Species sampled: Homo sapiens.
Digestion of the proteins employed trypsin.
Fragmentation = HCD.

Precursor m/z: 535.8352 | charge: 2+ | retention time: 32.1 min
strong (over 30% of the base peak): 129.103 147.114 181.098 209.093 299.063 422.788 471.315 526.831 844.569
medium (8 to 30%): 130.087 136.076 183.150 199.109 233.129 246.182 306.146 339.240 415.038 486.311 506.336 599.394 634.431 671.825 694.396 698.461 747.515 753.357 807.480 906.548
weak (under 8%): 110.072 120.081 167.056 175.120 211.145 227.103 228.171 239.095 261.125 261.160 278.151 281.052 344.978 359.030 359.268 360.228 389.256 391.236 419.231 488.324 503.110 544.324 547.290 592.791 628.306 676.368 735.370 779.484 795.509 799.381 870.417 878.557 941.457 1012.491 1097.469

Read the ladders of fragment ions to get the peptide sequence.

The precursor appears at m/z 535.8352 with charge 2+; its neutral mass is 1069.656 Da.

Take water plus a proton (19.018) as the start and read the y series from the C-terminus:
y1 147.114: +128.096 = K
y2 246.182: +99.068 = V
y3 359.268: +113.086 = L/I
y4 506.336: +147.068 = F
y5 634.431: +128.095 = K
y6 747.515: +113.084 = L/I
y7 844.569: +97.054 = P
Subtracting the last y ion from MH+: 226.09 = possibly E + P (order not shown)

What the steps support is [gap 226.09]PLKFLVK; they leave the rest open. Each L may be isoleucine.

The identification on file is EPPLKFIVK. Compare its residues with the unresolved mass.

EP accounts for the 226.09 gap (calc. 226.095).
Calculated mass 1069.654 Da; observed 1069.656 Da.

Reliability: 0.99
Assignments:
m/z 120.08: immonium F
m/z 129.10: y1-H2O+
m/z 130.09: y1-NH3+
m/z 147.11: y1+
m/z 183.15: internal PL-CO
m/z 199.11: a2+
m/z 209.09: b2-H2O+
m/z 211.15: internal PL
m/z 227.10: b2+
m/z 228.17: y2-H2O+
m/z 246.18: y2+
m/z 261.16: internal FI
m/z 306.15: b3-H2O+
m/z 339.24: internal PLK
m/z 359.27: y3+
m/z 360.23: internal FIV
m/z 389.26: internal LKF
m/z 419.23: b4-H2O+
m/z 422.79: y7++
m/z 471.32: y8++
m/z 486.31: internal PLKF
m/z 488.32: y4-H2O+
m/z 506.34: y4+
m/z 526.83: precursor-H2O++
m/z 599.39: internal PLKFI
m/z 634.43: y5+
m/z 694.40: b6-H2O+
m/z 698.46: internal PLKFIV
m/z 747.52: y6+
m/z 807.48: b7-H2O+
m/z 844.57: y7+
m/z 906.55: b8-H2O+